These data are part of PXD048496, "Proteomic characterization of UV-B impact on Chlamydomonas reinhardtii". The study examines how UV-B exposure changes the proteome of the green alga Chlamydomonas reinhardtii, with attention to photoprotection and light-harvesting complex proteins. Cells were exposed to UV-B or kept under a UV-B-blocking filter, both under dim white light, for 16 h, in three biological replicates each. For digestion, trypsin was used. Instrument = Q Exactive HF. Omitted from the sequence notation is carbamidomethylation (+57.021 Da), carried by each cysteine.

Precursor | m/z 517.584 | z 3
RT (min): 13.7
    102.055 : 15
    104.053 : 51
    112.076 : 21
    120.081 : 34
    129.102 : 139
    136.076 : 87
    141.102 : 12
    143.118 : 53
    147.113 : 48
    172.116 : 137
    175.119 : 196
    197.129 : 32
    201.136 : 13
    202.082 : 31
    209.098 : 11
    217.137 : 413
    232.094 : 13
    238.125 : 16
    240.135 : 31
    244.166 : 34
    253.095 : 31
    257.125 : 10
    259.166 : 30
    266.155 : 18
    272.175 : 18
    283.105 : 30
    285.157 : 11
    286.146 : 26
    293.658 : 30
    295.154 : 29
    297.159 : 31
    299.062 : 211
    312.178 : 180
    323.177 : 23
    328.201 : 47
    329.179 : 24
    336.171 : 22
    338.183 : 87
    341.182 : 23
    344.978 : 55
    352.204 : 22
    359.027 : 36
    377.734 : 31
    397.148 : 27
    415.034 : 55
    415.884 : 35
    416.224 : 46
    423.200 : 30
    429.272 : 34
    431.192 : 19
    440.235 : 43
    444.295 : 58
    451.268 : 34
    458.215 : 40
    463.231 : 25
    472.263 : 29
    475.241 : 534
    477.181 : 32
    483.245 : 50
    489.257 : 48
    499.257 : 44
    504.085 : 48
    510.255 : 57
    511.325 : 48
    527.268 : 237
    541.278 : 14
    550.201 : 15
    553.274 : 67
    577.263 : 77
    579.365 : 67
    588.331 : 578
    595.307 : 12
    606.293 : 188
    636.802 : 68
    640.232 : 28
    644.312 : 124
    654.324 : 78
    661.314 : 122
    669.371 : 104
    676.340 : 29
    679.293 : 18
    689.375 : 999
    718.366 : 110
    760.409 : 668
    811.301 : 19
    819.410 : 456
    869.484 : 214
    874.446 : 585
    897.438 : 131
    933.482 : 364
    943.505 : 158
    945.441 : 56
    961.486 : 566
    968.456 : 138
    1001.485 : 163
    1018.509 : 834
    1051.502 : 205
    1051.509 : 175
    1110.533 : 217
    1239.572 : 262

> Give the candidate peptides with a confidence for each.
* MLGGSSGSNATLYHR [0.99]

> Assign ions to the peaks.
immonium M (104.053); immonium Y (136.076); y1 (175.119); int(SN) (202.082); a2 (217.137); int(GSS) (232.094); y3++ (238.125); y2-NH3 (295.154); y2 (312.178); y3-NH3 (458.215); y3 (475.241); y10++ (553.274); y4 (588.331); y5 (689.375); y6 (760.409); y7 (874.446); y8 (961.486); y9-NH3 (1001.485); y9 (1018.509); b13 (1239.572)

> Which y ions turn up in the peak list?
y1, y2, y3, y4, y5, y6, y7, y8, y9 and y10.

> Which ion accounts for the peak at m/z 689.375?
The ion observed at m/z 689.375 is y5. It represents the last 5 residues (TLYHR), charge 1+.

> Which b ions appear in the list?
b13.

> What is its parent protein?
Fatty acid photodecarboxylase, chloroplastic (FAP, A8JHB7), residues 125 to 139.